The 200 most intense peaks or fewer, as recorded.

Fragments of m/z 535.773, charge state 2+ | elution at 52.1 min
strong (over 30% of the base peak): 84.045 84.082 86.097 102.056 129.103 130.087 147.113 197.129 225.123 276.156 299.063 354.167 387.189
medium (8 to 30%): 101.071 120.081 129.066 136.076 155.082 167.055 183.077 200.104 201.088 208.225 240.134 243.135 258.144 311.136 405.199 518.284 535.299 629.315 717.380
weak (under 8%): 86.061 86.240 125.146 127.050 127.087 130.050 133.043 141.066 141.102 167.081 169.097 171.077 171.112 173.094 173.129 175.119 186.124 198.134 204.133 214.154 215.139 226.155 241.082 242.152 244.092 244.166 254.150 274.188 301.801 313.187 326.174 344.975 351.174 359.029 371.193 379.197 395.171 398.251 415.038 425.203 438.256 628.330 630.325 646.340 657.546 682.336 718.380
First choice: [Gln->pyro-Glu]-QLEAQLEEK (very strong)
Molecular formula: C46H75N11O18
Theoretical neutral mass: 1069.5292 Da
Explained intensity: 72%
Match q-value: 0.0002
Protein match: PTPRF interacting protein alpha 3 (PPFIA3, A0ABI7YA56)
Location: 401-409
Residues whose order the peaks leave open: Q1-L2
Annotation: {"84.045": "a1+", "84.082": "imm. K-NH3", "86.097": "imm. L/I", "101.071": "imm. Q", "102.056": "imm. E", "129.103": "y1-H2O+", "130.087": "y1-NH3+", "147.113": "y1+", "173.094": "internal-EA-CO", "183.077": "internal-EA-H2O", "197.129": "a2+", "198.134": "a2+ 13C", "200.104": "internal-AQ", "201.088": "internal-EA", "214.154": "internal-QL-CO", "215.139": "internal-LE-CO", "225.123": "b2+", "242.152": "internal-QL", "243.135": "internal-LE", "258.144": "y2-H2O+", "276.156": "y2+", "313.187": "internal-AQL", "326.174": "a3+", "354.167": "b3+", "371.193": "internal-QLE", "387.189": "y3-H2O+", "405.199": "y3+", "425.203": "b4+", "518.284": "y4+", "628.330": "y5-H2O+", "629.315": "y5-NH3+", "646.340": "y5+", "717.380": "y6+", "718.380": "y6+ 13C"}

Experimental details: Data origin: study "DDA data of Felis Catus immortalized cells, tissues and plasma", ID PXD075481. The analysed material came from Felis catus. Experimental condition: material: brain tissue; health: healthy. Protease: trypsin. Run on Q Exactive HF, fragmented with HCD.